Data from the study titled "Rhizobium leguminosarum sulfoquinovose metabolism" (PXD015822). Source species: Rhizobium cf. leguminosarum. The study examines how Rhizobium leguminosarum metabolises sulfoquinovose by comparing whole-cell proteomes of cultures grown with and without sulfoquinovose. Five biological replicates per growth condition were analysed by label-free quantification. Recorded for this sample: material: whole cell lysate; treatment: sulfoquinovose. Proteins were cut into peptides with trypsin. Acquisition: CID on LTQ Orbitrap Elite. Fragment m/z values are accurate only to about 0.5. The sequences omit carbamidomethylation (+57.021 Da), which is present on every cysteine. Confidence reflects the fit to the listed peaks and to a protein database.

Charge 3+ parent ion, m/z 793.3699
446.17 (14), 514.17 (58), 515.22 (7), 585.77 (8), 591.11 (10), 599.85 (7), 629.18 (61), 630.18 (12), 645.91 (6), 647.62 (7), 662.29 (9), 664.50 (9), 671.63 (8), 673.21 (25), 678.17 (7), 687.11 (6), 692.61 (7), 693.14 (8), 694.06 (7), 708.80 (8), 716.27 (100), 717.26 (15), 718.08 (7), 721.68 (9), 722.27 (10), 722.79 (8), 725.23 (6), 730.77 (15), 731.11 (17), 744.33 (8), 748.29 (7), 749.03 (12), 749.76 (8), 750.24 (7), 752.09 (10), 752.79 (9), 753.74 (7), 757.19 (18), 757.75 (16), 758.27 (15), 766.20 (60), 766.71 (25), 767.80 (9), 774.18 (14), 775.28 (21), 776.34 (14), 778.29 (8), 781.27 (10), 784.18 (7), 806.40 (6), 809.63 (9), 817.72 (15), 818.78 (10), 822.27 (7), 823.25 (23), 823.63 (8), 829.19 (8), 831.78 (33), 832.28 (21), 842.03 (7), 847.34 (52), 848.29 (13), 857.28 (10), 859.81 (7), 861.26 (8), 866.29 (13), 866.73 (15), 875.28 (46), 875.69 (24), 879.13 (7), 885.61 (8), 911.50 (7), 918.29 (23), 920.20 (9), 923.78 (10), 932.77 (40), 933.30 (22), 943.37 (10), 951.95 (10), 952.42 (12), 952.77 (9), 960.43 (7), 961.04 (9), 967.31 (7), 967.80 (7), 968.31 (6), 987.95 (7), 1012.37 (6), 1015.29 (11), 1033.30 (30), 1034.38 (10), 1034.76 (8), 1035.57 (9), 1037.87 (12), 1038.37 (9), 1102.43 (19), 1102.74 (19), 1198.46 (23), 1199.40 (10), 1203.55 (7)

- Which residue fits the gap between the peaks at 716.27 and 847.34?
  The gap is 131.07, which matches methionine (M), residue mass 131.04.

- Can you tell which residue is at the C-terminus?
  Arginine [R].

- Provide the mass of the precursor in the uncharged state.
  Applying (m/z − 1.00728) × 3 yields 2377.088 Da.

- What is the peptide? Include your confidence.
  DDVIHLLNDYFDAMSDPIER (prob. 99%)

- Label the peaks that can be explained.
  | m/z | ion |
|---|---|
| 514.17 | y4 |
| 629.18 | y5 |
| 716.27 | y6 |
| 847.34 | y7 |
| 918.29 | y8 |
| 1033.30 | y9 |
| 806.40 | b7 |
| 1198.46 | b10 |
| 599.85 | b10++ |
| 673.21 | b11++ |
| 730.77 | b12++ |
| 766.20 | b13++ |
| 831.78 | b14++ |
| 875.28 | b15++ |
| 932.77 | b16++ |
| 1037.87 | b18++ |
| 1102.43 | b19++ |
| 1015.29 | y9-H2O |
| 515.22 | y4 iso1 |
| 630.18 | y5 iso1 |
| 717.26 | y6 iso1 |
| 848.29 | y7 iso1 |
| 1034.38 | y9 iso1 |
| 1199.40 | b10 iso1 |

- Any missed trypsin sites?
  Count: 0.

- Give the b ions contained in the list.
  b7, b10, b11, b12, b13, b14, b15, b16, b18 and b19.